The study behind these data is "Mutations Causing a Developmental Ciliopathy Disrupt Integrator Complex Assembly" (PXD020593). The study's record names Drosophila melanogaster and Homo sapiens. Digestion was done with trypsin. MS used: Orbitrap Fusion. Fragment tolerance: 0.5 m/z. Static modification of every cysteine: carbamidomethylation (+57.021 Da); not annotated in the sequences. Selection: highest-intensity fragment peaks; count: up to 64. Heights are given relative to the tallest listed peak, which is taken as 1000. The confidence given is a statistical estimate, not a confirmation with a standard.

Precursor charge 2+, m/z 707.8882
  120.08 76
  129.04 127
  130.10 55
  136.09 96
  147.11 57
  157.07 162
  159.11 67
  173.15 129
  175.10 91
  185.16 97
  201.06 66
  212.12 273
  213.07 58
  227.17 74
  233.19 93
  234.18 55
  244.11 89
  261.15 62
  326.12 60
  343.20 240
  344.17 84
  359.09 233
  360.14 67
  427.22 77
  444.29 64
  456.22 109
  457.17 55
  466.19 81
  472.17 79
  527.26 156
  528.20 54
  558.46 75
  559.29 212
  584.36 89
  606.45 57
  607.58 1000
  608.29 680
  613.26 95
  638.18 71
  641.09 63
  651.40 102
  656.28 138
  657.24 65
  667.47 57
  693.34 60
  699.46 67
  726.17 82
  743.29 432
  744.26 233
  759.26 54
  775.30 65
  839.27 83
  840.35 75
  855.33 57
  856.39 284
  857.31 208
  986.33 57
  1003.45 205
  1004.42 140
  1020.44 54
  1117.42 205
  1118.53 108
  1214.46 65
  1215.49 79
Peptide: ISPNFLSEALPAR
Reliability: confident, 99%
Mods: none | Formula: C64H103N17O19 | Precursor error: +0.2 ppm | Bonds covered: 11 of 12 | Protein match: DNA repair protein complementing XP-C cells homolog (Xpc, Q24595) | Precursor neutral mass: 1413.762 Da
Peaks accounted for: y1 = 175.10, y3 = 343.20, y4 = 456.22, y5 = 527.26, y6 = 656.28, y7 = 743.29, y8 = 856.39, y9 = 1003.45, y10 = 1117.42, y11 = 1214.46, y11^2 = 607.58, y12^2 = 651.40, b2 = 201.06, b5 = 559.29, b7 = 759.26, y1-18 = 157.07, y3-17 = 326.12, a2 = 173.15, immonium F = 120.08, y5 iso1 = 528.20, y6 iso1 = 657.24, y7 iso1 = 744.26, y9 iso1 = 1004.42, y10 iso1 = 1118.53